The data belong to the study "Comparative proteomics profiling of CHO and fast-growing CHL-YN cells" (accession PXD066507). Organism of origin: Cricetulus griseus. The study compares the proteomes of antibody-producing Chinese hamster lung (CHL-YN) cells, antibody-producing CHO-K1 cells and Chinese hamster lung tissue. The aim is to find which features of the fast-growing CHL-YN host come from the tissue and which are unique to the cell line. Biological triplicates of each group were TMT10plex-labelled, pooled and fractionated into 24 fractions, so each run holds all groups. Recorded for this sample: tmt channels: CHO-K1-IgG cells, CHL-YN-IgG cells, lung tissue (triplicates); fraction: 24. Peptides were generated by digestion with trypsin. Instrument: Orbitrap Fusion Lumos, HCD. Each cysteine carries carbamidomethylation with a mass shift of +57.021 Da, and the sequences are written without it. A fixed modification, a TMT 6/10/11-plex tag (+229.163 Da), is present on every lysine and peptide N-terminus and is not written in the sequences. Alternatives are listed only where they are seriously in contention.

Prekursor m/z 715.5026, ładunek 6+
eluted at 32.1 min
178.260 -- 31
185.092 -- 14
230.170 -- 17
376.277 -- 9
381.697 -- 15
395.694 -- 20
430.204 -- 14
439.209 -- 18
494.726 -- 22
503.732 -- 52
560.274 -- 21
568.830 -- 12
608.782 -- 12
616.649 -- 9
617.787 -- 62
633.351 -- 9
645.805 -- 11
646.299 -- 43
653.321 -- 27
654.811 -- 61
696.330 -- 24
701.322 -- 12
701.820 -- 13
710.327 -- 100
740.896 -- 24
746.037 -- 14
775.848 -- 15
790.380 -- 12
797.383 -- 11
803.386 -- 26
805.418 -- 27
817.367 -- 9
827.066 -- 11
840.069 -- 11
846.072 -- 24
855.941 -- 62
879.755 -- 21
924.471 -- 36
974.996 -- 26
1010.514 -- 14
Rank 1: NHGDHSELDGQMTTGAGDSEATHTENTECNEKK
Match confidence: secure
Alternatives: nothing close
Mods: only the fixed ones | Elemental formula: C164[13C]12H278N49[15N]3O68S2 | Calculated monoisotopic mass: 4286.9649 Da | Precursor mass error: +1.6 ppm | Observed mass: 4286.972 Da
Fragment assignments:
710.327  b11^2
617.787  b9^2
855.941  y10^2
503.732  b7^2
646.299  b10^2
924.471  y11^2
653.321  b4
805.418  y9^2
803.386  y17^3
974.996  y12^2
846.072  y19^3
740.896  y8^2
494.726  b7-H2O^2
879.755  y20^3
560.274  b8^2
395.694  b5^2
439.209  b6^2
230.170  intact tag
775.848  b12^2
1010.514  y13^2
746.037  y15^3
430.204  b6-H2O^2
701.820  b11-NH3^2
608.782  b9-H2O^2
701.322  b11-H2O^2
568.830  y5^2
790.380  b5
827.066  y18^3
616.649  y11^3
633.351  y6^2
376.277  y1
817.367  b13-H2O^2